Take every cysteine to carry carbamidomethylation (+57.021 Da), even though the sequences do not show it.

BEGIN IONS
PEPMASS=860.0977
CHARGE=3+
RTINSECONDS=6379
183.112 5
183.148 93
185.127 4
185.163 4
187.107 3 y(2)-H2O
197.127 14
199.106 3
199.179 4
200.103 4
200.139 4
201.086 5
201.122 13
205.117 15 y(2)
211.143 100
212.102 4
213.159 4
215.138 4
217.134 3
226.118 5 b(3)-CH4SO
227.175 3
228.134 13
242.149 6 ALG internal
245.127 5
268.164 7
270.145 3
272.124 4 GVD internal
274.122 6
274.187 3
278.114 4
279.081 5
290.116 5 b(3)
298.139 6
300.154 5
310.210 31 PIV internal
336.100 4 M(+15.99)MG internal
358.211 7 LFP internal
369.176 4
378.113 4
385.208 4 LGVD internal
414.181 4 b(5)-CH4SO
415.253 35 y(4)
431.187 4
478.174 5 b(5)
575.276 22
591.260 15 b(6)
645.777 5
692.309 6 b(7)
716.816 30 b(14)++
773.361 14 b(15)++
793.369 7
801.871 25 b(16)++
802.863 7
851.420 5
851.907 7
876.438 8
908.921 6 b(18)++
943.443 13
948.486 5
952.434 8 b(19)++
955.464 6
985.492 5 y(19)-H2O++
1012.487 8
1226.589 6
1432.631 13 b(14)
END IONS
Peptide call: AAM(+15.99)MGITGM(+15.99)ITHNALGVDSLFPIVS, probability 60% / AAMM(+15.99)GITGM(+15.99)ITHNALGVDSLFPIVS, probability 40%
From protein: Uncharacterized protein (PANT1444_LOCUS9088, A0A7S0HJG8)
Location: 131-155
Taxon: Phaeocystis antarctica
Neutral mass: 2577.271 Da

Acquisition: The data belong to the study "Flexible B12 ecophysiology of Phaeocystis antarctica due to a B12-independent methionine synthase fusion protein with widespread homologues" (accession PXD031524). Sample: Phaeocystis antarctica. The proteins underwent trypsin digestion. The instrument was Q Exactive.